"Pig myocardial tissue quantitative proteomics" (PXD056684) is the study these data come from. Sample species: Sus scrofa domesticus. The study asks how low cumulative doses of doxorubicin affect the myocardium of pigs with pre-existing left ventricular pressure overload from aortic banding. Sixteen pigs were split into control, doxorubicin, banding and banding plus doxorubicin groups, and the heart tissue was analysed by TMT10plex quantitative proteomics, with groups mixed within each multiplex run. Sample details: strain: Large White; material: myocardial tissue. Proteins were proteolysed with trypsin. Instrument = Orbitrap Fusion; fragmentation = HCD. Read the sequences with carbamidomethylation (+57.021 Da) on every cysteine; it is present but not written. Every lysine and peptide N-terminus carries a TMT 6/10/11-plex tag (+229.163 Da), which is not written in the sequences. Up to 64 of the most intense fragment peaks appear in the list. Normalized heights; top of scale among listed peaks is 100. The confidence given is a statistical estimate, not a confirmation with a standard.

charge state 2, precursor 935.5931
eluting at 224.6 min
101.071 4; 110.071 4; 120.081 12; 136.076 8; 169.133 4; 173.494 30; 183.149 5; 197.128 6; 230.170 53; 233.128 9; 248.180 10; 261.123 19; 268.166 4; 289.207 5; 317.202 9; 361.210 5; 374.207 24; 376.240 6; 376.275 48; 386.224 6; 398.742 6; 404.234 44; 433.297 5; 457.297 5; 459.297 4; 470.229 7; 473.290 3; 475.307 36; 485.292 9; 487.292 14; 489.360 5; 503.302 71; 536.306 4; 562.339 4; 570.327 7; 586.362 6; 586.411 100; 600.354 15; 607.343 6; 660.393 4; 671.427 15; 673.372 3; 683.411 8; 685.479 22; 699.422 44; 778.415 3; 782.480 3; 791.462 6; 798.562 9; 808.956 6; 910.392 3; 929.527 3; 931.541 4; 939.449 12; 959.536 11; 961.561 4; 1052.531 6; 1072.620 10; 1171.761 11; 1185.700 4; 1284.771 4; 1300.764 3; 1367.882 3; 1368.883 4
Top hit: SSVPVPYIIVPLK
Match confidence: confident
Lower-ranked matches: none found
Modifications: only the fixed ones
Formula: C85[13C]8H154N16[15N]2O21
Monoisotopic mass: 1869.1745 Da
Error: -1.5 ppm
Share of listed intensity explained: 79%
Backbone bonds with an ion: 11 of 12
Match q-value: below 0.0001
What each peak is: 376.275 y1+ | 489.360 y2+ | 586.411 y3+ | 685.479 y4+ | 798.562 y5+ | 1171.761 y8+ | 1367.882 y10+ | 317.202 b1+ | 404.234 b2+ | 503.302 b3+ | 600.354 b4+ | 699.422 b5+ | 959.536 b7+ | 1072.620 b8+ | 1185.700 b9+ | 1284.771 b10+ | 386.224 b2-H2O+ | 485.292 b3-H2O+ | 289.207 a1+ | 376.240 a2+ | 475.307 a3+ | 671.427 a5+ | 931.541 a7+ | 169.133 internal-VP-CO | 197.128 internal-VP | 233.128 internal-PY-CO | 261.123 internal-PY | 374.207 internal-PYI | 487.292 internal-PYII | 570.327 internal-PVPYI | 586.362 internal-PYIIV | 683.411 internal-PVPYII | 136.076 imm. Y | 230.170 cleaved tag | 1368.883 y10+ M+1
Likely also present: NFYGGNGIVGAQVPLGAGIALACK (3+), giving 536.306 y2+ | 607.343 y3+ | 791.462 y5+ | 939.449 b7+ | 1052.531 b8+